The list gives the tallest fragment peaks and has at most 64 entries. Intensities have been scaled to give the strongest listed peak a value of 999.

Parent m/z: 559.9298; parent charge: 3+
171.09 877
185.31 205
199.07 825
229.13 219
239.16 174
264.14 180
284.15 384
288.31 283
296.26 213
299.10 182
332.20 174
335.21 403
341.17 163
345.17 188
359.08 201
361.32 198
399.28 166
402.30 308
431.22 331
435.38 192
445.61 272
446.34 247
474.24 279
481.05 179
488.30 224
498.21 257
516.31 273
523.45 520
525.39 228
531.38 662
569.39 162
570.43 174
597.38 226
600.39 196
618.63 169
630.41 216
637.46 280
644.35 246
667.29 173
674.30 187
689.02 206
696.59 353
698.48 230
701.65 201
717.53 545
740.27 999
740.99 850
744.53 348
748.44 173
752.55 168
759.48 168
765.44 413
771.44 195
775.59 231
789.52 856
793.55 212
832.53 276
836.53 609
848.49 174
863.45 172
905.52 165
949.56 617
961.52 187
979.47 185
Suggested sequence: VVDESHYMWENLR - high, 99%
PTMs: none
Elemental formula: C74H108N20O23S
Theoretical neutral mass: 1676.7617 Da
Mass error: +3.5 ppm
Intensity explained: 24%
Cleavages seen: 9 of 12
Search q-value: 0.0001
Protein's organism: Leishmania donovani
Precursor neutral mass: 1676.768 Da
Order not fixed by the main ion series: D3-E4, S5-H6
Fragment assignments: 171.09 a2 | 288.31 y2 | 296.26 b3-H2O | 402.30 y3 | 531.38 y4 | 618.63 y9 2+ | 667.29 b6 | 717.53 y5 | 740.27 y11 2+ | 752.55 b12 2+ | 848.49 y6 | 961.52 b8

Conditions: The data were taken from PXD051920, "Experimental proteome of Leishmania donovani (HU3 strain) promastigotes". Organism of origin: Leishmania donovani. Deep proteome profiling of Leishmania donovani HU3 promastigotes used for proteogenomic re-annotation of the genome, including new protein-coding genes, N-terminal extensions and post-translational modifications. A single cultured sample was digested by different procedures (S-Trap or in-gel, trypsin or chymotrypsin) and analysed by LC-MS/MS; there are no experimental groups. Experimental condition: strain: HU3; material: promastigote cells; time: mid-logarithmic growth phase; medium: RPMI with 10% fetal bovine serum and hemin. Digestion: trypsin. MS instrument: LTQ Orbitrap Velos. Fragments were measured at unit resolution, so match them within 0.5 m/z.